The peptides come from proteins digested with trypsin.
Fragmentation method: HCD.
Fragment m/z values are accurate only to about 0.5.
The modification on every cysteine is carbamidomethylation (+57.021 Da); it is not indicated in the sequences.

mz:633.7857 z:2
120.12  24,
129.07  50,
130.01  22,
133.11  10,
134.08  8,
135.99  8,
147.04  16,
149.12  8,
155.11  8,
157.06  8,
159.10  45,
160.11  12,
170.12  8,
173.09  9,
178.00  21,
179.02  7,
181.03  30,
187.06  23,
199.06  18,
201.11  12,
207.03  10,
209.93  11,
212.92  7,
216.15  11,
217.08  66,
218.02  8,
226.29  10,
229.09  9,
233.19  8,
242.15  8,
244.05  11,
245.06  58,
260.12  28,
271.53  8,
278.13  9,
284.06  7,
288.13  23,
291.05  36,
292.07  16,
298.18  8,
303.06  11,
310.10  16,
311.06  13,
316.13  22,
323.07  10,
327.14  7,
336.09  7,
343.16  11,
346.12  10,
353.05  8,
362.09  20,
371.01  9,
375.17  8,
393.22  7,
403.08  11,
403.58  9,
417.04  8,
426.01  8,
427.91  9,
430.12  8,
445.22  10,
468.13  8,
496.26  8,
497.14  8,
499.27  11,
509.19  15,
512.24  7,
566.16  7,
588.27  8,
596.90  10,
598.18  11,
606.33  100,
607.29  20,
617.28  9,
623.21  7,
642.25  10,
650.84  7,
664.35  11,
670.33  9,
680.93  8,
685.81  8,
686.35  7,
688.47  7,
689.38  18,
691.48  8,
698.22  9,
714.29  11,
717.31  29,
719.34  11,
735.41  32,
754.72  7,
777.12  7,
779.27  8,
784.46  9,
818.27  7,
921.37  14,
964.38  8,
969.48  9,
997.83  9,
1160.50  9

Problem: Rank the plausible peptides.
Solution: DETWEPFASGK, probability 0.99

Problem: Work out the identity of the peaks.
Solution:
606.33 → y6
217.08 → a2
245.06 → b2
129.07 → y1-H2O
159.10 → immonium W
291.05 → y3
735.41 → y7
717.31 → y7-H2O
120.12 → immonium F
187.06 → y2-NH3
362.09 → y4
607.29 → y6 isotope
147.04 → y1
509.19 → y5
921.37 → y8
346.12 → b3
588.27 → y6-H2O

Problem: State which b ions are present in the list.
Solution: b2 and b3.